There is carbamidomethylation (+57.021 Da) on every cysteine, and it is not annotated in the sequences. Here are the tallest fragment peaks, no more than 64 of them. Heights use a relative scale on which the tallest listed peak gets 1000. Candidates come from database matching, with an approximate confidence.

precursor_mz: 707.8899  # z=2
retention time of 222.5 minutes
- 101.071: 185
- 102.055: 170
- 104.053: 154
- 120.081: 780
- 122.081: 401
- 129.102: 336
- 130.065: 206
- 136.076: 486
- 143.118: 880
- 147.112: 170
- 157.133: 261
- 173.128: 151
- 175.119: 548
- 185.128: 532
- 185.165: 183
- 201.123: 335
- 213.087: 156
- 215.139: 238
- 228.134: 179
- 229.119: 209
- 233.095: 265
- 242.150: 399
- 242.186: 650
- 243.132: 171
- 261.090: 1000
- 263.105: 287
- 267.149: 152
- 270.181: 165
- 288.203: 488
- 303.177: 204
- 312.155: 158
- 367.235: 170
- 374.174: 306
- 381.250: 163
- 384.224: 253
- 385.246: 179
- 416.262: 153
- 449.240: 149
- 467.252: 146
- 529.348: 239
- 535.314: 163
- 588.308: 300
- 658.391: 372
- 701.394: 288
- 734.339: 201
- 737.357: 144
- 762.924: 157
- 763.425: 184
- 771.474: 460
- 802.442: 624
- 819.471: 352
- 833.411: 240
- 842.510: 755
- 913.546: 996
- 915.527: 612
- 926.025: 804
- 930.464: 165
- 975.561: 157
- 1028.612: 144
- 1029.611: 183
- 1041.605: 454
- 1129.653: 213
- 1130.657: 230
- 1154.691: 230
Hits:
1. MELQAALELLQR, probability 0.99
PTMs: none; Elemental formula: C61H107N17O19S; Precursor mass error: +0.2 ppm; Matched intensity: 33%; Bonds covered: 10 of 11; Measured neutral mass: 1413.765 Da; Stretches of unproven order: M1-E2
Identified fragments: 101.071: imm Q | 102.055: imm E | 104.053: imm M | 175.119: y1+ | 233.095: a2+ | 261.090: b2+ | 303.177: y2+ | 374.174: b3+ | 384.224: int LQAA | 416.262: y3+ | 529.348: y4+ | 658.391: y5+ | 771.474: y6+ | 842.510: y7+ | 913.546: y8+ | 1041.605: y9+ | 1154.691: y10+
Probably co-isolated: LAVTLLTIANDIR, charge 2, m/z 706.93; its peaks: 185.128: b2+ | 288.203: y2+ | 385.246: b4+ | 588.308: y5+ | 701.394: y6+ | 802.442: y7+ | 915.527: y8+ | 1028.612: y9+ | 1129.653: y10+

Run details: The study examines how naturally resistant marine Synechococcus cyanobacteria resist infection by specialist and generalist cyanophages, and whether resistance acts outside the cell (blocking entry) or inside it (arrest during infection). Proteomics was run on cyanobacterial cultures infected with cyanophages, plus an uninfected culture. Experimental condition: organism: Synechococcus; treatment: uninfected. The peptides result from digestion with trypsin. Measured on Q Exactive (HCD).